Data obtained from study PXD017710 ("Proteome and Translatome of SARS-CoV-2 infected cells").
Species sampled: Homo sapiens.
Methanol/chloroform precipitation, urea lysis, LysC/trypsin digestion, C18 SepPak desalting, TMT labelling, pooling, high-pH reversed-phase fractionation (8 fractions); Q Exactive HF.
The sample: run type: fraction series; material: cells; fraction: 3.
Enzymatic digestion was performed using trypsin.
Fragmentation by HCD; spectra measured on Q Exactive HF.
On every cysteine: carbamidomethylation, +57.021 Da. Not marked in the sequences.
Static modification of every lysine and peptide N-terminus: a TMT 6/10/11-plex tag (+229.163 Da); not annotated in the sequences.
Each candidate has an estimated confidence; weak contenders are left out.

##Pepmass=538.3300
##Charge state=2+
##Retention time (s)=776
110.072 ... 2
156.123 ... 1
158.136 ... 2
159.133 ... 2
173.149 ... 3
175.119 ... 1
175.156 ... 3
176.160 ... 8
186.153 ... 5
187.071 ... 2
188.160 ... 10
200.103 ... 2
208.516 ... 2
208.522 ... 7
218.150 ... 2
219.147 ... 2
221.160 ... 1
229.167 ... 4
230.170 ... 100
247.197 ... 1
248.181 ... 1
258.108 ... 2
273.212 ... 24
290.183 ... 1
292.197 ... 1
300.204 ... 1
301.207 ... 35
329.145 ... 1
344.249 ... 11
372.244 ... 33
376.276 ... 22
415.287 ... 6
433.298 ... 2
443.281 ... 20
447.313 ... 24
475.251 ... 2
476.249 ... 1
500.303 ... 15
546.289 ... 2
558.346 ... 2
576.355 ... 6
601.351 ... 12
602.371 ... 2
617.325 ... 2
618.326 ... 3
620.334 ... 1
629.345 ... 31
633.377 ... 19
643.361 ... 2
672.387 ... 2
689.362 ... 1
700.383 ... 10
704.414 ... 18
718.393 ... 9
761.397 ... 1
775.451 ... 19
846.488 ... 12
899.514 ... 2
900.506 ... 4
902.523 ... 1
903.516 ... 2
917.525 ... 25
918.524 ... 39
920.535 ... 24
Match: AAAGEAK, high
Theoretical neutral mass: 1074.6439 Da; Error: +1.4 ppm; Explained intensity: 68%; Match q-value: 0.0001; Stretches of unproven order: none
Peak identities: 230.17 = whole tag, 301.21 = b1, 372.24 = b2, 629.35 = b5, 447.31 = y2, 273.21 = a1, 376.28 = y1, 443.28 = b3, 775.45 = y6, 633.38 = y4, 704.41 = y5, 500.30 = b4, 601.35 = a5, 344.25 = a2, 700.38 = b6, 415.29 = a3, 576.36 = y3, 258.11 = int AGE, 558.35 = y3-H2O, 672.39 = a6, 187.07 = int GE, 200.10 = int AAG, 329.15 = int AAGE